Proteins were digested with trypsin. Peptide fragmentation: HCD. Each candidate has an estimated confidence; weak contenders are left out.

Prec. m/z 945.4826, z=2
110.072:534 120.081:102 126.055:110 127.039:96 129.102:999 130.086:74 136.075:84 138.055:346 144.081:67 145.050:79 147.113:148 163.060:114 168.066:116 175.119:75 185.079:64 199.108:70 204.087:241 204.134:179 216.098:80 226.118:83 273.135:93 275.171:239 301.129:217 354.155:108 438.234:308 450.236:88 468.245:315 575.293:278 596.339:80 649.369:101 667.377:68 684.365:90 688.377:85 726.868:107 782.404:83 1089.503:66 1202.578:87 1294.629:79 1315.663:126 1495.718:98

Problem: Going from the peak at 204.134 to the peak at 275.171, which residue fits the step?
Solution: They sit 71.037 apart, and that matches alanine (A) (residue mass 71.037).

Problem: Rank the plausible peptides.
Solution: [-17.0265]-QLKDKADFC[+57.0215]IIHYAGK, 0.99

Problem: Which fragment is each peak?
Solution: imm H at 110.072, imm F at 120.081, y1-18 at 129.102, y1-17 at 130.086, imm Y at 136.075, y1 at 147.113, y2 at 204.134, internal HY-28 at 273.135, y3 at 275.171, internal HY at 301.129, y4 at 438.234, b4-18 at 450.236, b4 at 468.245, y5 at 575.293, b5 at 596.339, b6-18 at 649.369, b6 at 667.377, y6 at 688.377, b12(2+) at 726.868, b7 at 782.404, b9 at 1089.503, b10 at 1202.578, y11 at 1294.629, b11 at 1315.663

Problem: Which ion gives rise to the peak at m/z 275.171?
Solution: The signal at m/z 275.171 is annotated y3: the last 3 residues (AGK), charge 1+.

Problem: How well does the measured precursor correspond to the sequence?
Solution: Computed m/z 945.4826, giving 0.0 ppm error.

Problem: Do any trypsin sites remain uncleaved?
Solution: The count is 2, after K3 and K5.